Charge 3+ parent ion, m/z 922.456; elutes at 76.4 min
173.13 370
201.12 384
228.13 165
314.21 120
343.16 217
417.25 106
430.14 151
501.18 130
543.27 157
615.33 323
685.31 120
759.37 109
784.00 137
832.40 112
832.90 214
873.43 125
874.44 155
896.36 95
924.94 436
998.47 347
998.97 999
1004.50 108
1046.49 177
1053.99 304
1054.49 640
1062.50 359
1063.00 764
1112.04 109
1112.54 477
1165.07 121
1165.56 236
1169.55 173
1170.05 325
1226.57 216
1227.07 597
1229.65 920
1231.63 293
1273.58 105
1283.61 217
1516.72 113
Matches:
#1 SLLNDVQFGQFGDDPKEEVMVLER (99%)
Elemental formula: C121H189N31O41S; Theoretical neutral mass: 2764.3378 Da; Observed mass: 2764.346 Da
Peak annotations:
| m/z | ion |
|---|---|
| 417.25 | y3 +LER |
| 1004.50 | y8 |
| 1229.65 | y10 +PK |
| 615.33 | y10^2 |
| 1516.72 | y13 +GDD |
| 832.40 | y14^2 +F |
| 924.94 | y16^2 +GQ |
| 998.47 | y17^2 +F |
| 1062.50 | y18^2 +Q |
| 1112.04 | y19^2 +V |
| 1169.55 | y20^2 +D |
| 1226.57 | y21^2 +N |
| 201.12 | b2 +SL |
| 314.21 | b3 +L |
| 543.27 | b5 +ND |
| 1053.99 | y18-17^2 |
| 173.13 | a2 |
| 228.13 | int(LN) |
| 343.16 | int(LND) |
| 832.90 | y14^2+i |
| 1054.49 | y18-17^2+i |
| 1063.00 | y18^2+i |
| 1170.05 | y20^2+i |
| 1227.07 | y21^2+i |

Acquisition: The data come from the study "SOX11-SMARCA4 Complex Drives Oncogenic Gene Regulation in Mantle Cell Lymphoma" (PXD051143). Taxon: Homo sapiens. The sample: strain: JVM2; material: nuclear protein extract; genotype: BioID2 only (control); treatment: doxycycline 0.1 ug/mL and biotin 50 uM; time: 24 h; extract: streptavidin pull-down of biotinylated proteins. Protein digestion was performed with trypsin. Spectra from Orbitrap Fusion Lumos, fragmentation method HCD.